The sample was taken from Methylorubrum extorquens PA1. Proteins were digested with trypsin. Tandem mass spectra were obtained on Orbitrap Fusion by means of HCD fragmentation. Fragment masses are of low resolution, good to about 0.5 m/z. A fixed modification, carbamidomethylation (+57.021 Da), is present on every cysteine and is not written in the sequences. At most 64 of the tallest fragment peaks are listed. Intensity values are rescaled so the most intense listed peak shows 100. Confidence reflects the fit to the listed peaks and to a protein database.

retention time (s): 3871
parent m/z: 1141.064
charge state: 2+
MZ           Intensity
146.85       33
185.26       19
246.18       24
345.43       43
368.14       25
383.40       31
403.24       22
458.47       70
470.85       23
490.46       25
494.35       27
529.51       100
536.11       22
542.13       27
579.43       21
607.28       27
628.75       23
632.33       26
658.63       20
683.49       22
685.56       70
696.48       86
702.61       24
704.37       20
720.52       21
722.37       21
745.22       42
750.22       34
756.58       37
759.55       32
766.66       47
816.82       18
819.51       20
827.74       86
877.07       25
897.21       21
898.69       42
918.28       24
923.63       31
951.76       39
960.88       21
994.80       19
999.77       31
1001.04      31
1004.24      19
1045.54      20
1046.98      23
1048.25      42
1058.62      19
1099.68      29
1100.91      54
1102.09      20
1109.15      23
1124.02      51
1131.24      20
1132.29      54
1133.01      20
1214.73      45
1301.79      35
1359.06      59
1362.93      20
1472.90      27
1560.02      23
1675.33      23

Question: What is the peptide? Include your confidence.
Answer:
1. VSCM[+15.9949]LDSNGSNTTAAAGVALVVK (99%)

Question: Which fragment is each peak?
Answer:
* 246.18 = y2
* 345.43 = y3
* 458.47 = y4
* 529.51 = y5
* 628.75 = y6
* 685.56 = y7
* 756.58 = y8
* 827.74 = y9
* 898.69 = y10
* 999.77 = y11
* 1100.91 = y12
* 1214.73 = y13
* 1301.79 = y14
* 1359.06 = y15
* 1472.90 = y16
* 1560.02 = y17
* 1048.25 = y21 2+
* 494.35 = b4
* 607.28 = b5
* 722.37 = b6
* 923.63 = b8
* 542.13 = y12-H2O 2+
* 704.37 = b6-H2O
* 579.43 = a5
* 1132.29 = p-H2O 2+
* 1133.01 = p-NH3 2+
* 1102.09 = y12 iso1